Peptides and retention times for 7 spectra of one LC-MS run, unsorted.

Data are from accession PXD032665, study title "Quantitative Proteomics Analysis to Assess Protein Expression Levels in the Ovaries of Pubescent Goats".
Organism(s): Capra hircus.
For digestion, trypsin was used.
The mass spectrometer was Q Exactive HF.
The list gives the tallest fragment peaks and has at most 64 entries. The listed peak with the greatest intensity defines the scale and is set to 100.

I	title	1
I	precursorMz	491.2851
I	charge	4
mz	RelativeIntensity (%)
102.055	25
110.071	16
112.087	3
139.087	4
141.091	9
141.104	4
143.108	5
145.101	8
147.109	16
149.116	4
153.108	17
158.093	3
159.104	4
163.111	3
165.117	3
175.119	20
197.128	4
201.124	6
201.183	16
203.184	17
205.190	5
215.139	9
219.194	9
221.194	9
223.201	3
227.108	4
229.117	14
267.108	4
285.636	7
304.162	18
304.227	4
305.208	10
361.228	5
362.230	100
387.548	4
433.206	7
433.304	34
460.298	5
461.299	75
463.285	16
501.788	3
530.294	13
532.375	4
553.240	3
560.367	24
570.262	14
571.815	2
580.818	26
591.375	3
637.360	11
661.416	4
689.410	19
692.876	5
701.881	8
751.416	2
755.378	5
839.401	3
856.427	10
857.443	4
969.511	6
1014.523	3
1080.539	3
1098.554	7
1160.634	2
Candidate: (+304.21)-GVVEITGK(+304.21)HEER
How sure: confident
Annotation:
- y1+ +R, 175.12
- y2+ +E, 304.16
- y3+ +E, 433.21
- y4+ +H, 570.26
- y4++, 285.64
- y5++ +K(+304.21), 501.79
- y6++ +G, 530.29
- y7+ +T, 1160.63
- y7++, 580.82
- y7+++, 387.55
- y8++ +I, 637.36
- y9++ +E, 701.88
- y10++ +V, 751.42
- b1+ +(+304.21)-G, 362.23
- b2+ +V, 461.30
- b3+ +V, 560.37
- b4+ +E, 689.41
- y1-NH3+, 158.09
- y4-NH3+, 553.24
- y7-H2O++, 571.82
- y9-H2O++, 692.88
- a2+, 433.30
- a3+, 532.38
- a4+, 661.42
- IT-H2O internal, 197.13
- VE-CO internal, 201.12
- IT internal, 215.14
- VE internal, 229.12
- HE internal, 267.11
- TGK(+304.21) internal, 591.38
- immonium E, 102.06
- immonium H, 110.07
- immonium R-NH3, 112.09
Eluted at 26.4 min

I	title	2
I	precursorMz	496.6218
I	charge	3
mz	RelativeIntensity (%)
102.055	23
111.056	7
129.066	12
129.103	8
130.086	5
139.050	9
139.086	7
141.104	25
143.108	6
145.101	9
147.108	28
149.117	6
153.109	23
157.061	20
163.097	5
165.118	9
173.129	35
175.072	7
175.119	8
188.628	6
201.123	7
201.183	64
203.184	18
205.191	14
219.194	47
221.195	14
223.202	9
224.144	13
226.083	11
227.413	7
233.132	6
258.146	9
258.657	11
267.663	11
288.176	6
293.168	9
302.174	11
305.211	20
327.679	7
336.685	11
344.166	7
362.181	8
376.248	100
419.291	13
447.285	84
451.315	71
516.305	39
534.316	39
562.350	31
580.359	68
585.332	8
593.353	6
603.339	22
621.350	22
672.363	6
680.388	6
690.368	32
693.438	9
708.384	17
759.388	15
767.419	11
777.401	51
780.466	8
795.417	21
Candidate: (+304.21)-AASSSSLEK(+304.21)
How sure: confident
Annotation:
- y1+ +K(+304.21), 451.32
- y2+ +E, 580.36
- y3+ +L, 693.44
- y4+ +S, 780.47
- b1+ +(+304.21)-A, 376.25
- b2+ +A, 447.29
- b3+ +S, 534.32
- b4+ +S, 621.35
- b5+ +S, 708.38
- b6+ +S, 795.42
- y2-H2O+, 562.35
- b3-H2O+, 516.31
- b4-H2O+, 603.34
- b5-H2O+, 690.37
- b6-H2O+, 777.40
- a2+, 419.29
- a4+, 593.35
- a5+, 680.39
- a6+, 767.42
- SS-H2O internal, 157.06
- SL-CO internal, 173.13
- SS internal, 175.07
- SL internal, 201.12
- immonium E, 102.06
- intact tag, 305.21
Eluted at 25.0 min

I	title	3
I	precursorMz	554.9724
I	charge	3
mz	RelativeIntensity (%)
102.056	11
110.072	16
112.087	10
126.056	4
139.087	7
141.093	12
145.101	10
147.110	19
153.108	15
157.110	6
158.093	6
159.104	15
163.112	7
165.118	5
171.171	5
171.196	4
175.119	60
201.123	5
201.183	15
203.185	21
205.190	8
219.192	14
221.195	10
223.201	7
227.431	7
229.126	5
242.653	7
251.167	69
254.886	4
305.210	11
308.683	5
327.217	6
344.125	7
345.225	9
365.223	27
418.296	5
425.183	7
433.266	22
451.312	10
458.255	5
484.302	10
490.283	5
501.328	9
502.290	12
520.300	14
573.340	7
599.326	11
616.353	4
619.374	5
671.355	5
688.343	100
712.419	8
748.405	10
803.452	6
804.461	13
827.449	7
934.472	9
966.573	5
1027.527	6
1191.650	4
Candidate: (+304.21)-QSVEADIN(+0.98)GLRR
How sure: confident
Annotation:
- y1+ +R, 175.12
- y4+ +GLR, 501.33
- y4++, 251.17
- y5+ +N(+0.98), 616.35
- y5++, 308.68
- y6++ +I, 365.22
- y8++ +AD, 458.26
- b1+ +(+304.21)-Q, 433.27
- b2+ +S, 520.30
- b3+ +V, 619.37
- b4+ +E, 748.41
- b6+ +AD, 934.47
- y1-H2O+, 157.11
- y1-NH3+, 158.09
- y4-NH3+, 484.30
- y4-NH3++, 242.65
- y5-NH3+, 599.33
- y6-NH3+, 712.42
- y7-NH3+, 827.45
- y9-NH3+, 1027.53
- b2-H2O+, 502.29
- GLR internal, 327.22
- immonium E, 102.06
- immonium R-NH3, 112.09
Eluted at 34.9 min

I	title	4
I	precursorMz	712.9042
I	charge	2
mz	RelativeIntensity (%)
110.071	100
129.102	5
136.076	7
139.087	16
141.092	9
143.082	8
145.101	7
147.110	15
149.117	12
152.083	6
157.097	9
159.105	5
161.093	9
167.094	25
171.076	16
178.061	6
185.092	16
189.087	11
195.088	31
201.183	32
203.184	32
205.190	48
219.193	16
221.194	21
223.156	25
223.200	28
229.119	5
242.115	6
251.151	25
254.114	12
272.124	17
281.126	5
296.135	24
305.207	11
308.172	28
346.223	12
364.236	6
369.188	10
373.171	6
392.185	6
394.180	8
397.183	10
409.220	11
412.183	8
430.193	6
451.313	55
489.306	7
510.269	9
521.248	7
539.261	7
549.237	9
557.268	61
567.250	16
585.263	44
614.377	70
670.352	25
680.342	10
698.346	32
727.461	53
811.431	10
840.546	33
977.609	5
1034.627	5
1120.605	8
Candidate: STTTGHLIYK(+304.21)
How sure: confident
Annotation:
- y1+ +K(+304.21), 451.31
- y2+ +Y, 614.38
- y3+ +I, 727.46
- y4+ +L, 840.55
- y5+ +H, 977.61
- y5++, 489.31
- y6+ +G, 1034.63
- b2+ +ST, 189.09
- b6+, 585.26
- b7+ +L, 698.35
- b8+ +I, 811.43
- b2-H2O+, 171.08
- b3-H2O+, 272.12
- b4-H2O+, 373.17
- b5-H2O+, 430.19
- b6-H2O+, 567.25
- b7-H2O+, 680.34
- a2+, 161.09
- a6+, 557.27
- a7+, 670.35
- GH-CO internal, 167.09
- GH internal, 195.09
- HL-CO internal, 223.16
- HL internal, 251.15
- TGH internal, 296.14
- GHL internal, 308.17
- HLI internal, 364.24
- TTGH internal, 397.18
- TGHL internal, 409.22
- immonium H, 110.07
- immonium Y, 136.08
Eluted at 28.1 min

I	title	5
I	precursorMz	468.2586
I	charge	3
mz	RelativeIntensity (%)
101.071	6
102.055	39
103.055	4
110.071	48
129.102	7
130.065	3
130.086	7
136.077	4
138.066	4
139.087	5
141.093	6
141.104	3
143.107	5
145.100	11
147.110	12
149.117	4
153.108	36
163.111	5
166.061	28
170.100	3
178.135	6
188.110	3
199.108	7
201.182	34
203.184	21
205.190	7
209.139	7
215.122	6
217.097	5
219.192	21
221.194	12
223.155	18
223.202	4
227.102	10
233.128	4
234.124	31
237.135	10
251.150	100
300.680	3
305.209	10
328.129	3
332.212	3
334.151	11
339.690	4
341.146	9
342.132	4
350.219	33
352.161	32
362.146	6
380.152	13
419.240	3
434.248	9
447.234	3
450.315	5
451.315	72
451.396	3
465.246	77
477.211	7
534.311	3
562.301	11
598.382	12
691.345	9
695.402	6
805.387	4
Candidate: LHVDPENFK(+304.21)
How sure: confident
Annotation:
- y1+ +K(+304.21), 451.32
- y2+ +F, 598.38
- b2+ +LH, 251.15
- b3+ +V, 350.22
- b4+ +D, 465.25
- b4++, 233.13
- b5+ +P, 562.30
- b6+ +E, 691.35
- b7+ +N, 805.39
- y3-NH3+, 695.40
- b3-H2O+, 332.21
- b4-H2O+, 447.23
- a2+, 223.16
- PE-CO internal, 199.11
- HV-CO internal, 209.14
- PE internal, 227.10
- HV internal, 237.14
- PEN internal, 341.15
- DPE internal, 342.13
- HVD internal, 352.16
- immonium E, 102.06
- immonium H, 110.07
Eluted at 33.4 min

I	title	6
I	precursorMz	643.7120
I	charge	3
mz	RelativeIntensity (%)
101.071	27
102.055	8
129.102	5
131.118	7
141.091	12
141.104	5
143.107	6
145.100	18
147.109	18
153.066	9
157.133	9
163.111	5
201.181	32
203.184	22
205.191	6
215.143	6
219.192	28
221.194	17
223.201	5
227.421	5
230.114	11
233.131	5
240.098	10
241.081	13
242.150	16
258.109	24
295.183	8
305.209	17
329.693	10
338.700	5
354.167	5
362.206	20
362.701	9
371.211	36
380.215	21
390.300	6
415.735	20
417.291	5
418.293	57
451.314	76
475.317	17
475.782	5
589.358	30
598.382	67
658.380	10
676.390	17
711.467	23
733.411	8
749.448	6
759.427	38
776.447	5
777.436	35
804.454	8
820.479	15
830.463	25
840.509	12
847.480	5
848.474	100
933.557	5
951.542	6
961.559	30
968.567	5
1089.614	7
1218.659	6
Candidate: (+304.21)-IGNSTAIQELFK(+304.21)
How sure: confident
Annotation:
- y1+ +K(+304.21), 451.31
- y2+ +F, 598.38
- y3+ +L, 711.47
- y4+ +E, 840.51
- y5+ +Q, 968.57
- b1+ +(+304.21)-I, 418.29
- b2+ +G, 475.32
- b3+ +N, 589.36
- b4+ +S, 676.39
- b5+ +T, 777.44
- b6+ +A, 848.47
- b7+ +I, 961.56
- b8+ +Q, 1089.61
- b9+ +E, 1218.66
- y5-NH3+, 951.54
- y5-H2O++, 475.78
- b4-H2O+, 658.38
- b5-H2O+, 759.43
- b6-H2O+, 830.46
- a1+, 390.30
- a6+, 820.48
- a7+, 933.56
- QE-CO internal, 230.11
- QE-H2O internal, 240.10
- IQ internal, 242.15
- QE internal, 258.11
- immonium Q, 101.07
- immonium E, 102.06
- intact tag, 305.21
Eluted at 51.2 min

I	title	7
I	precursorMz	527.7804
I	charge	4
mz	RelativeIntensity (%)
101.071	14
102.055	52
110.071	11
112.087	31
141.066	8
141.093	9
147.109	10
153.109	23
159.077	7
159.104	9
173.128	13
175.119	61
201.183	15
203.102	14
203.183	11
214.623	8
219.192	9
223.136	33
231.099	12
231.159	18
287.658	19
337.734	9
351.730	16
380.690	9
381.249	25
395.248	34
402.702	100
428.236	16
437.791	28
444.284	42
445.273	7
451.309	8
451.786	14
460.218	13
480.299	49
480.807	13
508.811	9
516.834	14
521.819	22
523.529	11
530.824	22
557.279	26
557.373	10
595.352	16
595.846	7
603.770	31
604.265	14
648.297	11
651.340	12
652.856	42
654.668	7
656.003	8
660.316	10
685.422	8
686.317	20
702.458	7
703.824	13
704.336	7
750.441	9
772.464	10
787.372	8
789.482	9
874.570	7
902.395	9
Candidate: (+304.21)-RLQSIGTEN(+0.98)TEENRR
How sure: confident
Annotation:
- y1+ +R, 175.12
- y3++ +NR, 223.14
- y4++ +E, 287.66
- y6++ +TE, 402.70
- y7++ +N(+0.98), 460.22
- y10++ +GTE, 603.77
- y11++ +I, 660.32
- y12++ +S, 703.82
- b1++ +(+304.21)-R, 231.16
- b3+ +LQ, 702.46
- b3++, 351.73
- b4+ +S, 789.48
- b4++, 395.25
- b5++ +I, 451.79
- b6++ +G, 480.30
- b7++ +T, 530.82
- b8++ +E, 595.35
- b9++ +N(+0.98), 652.86
- y3-NH3+, 428.24
- y3-NH3++, 214.62
- y4-NH3+, 557.28
- y5-NH3+, 686.32
- y6-NH3+, 787.37
- y7-NH3+, 902.40
- b2-NH3+, 557.37
- b3-NH3+, 685.42
- b4-NH3+, 772.46
- b7-H2O++, 521.82
- p-NH3++++, 523.53
- GT-H2O internal, 141.07
- GT internal, 159.08
- TE-CO internal, 203.10
- TE internal, 231.10
- immonium Q, 101.07
- immonium E, 102.06
- immonium R-NH3, 112.09
Eluted at 24.2 min